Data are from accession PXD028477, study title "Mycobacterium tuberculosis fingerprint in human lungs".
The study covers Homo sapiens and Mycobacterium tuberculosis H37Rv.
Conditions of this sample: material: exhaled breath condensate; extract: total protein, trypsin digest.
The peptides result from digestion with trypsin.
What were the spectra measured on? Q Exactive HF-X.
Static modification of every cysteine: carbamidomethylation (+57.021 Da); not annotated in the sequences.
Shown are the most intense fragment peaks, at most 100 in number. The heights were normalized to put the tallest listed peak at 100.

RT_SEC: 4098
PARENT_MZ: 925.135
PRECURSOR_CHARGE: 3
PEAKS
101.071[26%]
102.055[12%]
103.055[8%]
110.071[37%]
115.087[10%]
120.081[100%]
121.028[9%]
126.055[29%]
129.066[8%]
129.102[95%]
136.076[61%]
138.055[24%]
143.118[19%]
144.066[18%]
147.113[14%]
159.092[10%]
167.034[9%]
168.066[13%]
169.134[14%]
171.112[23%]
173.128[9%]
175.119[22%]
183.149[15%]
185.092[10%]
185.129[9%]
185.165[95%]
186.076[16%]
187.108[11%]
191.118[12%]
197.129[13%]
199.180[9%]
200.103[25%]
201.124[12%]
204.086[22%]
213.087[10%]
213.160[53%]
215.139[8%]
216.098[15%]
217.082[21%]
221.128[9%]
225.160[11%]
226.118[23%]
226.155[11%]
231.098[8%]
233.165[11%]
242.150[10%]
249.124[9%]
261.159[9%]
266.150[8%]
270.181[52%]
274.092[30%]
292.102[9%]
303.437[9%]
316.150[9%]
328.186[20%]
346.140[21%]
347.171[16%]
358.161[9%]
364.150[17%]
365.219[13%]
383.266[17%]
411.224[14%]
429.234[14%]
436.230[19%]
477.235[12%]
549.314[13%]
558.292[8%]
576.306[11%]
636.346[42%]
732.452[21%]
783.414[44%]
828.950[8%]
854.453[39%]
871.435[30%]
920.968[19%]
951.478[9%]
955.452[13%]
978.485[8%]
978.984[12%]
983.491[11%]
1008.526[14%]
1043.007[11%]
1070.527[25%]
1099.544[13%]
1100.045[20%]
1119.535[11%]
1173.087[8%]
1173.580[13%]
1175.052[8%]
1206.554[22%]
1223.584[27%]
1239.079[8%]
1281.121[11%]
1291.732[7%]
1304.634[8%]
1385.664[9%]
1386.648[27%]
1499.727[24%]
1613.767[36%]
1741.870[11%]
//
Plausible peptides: {"LVDTFLEDVKNLYH(+15.99)SEAFSINFR": "75%"}
Observed mass: 2772.383 Da
Interpreted peaks: 175.119 -> y1+; 436.230 -> y3+; 549.314 -> y4+; 636.346 -> y5+; 783.414 -> y6+; 854.453 -> y7+; 983.491 -> y8+; 1070.527 -> y9+; 1223.584 -> y10+; 1386.648 -> y11+; 1499.727 -> y12+; 1613.767 -> y13+; 1741.870 -> y14+; 871.435 -> y14++; 920.968 -> y15++; 978.485 -> y16++; 1043.007 -> y17++; 1099.544 -> y18++; 1173.087 -> y19++; 1281.121 -> y21++; 213.160 -> b2+; 328.186 -> b3+; 429.234 -> b4+; 576.306 -> b5+; 1206.554 -> y10-NH3+; 411.224 -> b4-H2O+; 558.292 -> b5-H2O+; 185.165 -> a2+; 173.128 -> internal SI-CO; 201.124 -> internal SI; 217.082 -> internal DT; 221.128 -> internal TF-CO; 233.165 -> internal FL-CO; 249.124 -> internal TF; 261.159 -> internal FL; 316.150 -> internal VDT; 346.140 -> internal DTF-H2O; 358.161 -> internal LED; 364.150 -> internal DTF; 477.235 -> internal DTFL; 102.055 -> imm(E); 110.071 -> imm(H); 120.081 -> imm(F); 136.076 -> imm(Y); 978.984 -> y16++ M+1; 1100.045 -> y18++ M+1; 1173.580 -> y19++ M+1